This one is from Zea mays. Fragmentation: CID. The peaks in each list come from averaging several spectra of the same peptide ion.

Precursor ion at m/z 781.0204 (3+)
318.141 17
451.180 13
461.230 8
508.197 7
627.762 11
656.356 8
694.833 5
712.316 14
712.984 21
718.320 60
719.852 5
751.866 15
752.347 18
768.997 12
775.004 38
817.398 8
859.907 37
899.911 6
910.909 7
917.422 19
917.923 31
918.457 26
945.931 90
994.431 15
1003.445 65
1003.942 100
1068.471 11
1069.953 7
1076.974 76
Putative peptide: STFDGDSENEDLIHQLEYTK
Probability: 0.90
Calculated mass: 2340.0394 Da; Matched intensity: 83%; Backbone bonds with an ion: 7 of 19
Annotation: 318.14 is b3-H2O+, 451.18 is b4+, 508.20 is b5+, 718.32 is y18+++, 751.87 is y12++, 775.00 is precursor-H2O+++, 859.91 is y14++, 917.42 is y15++, 917.92 is y15++ isotope, 918.46 is y7+, 945.93 is y16++, 994.43 is y17-H2O++, 1003.45 is y17++, 1003.94 is y17++ isotope, 1068.47 is y18-NH3++, 1076.97 is y18++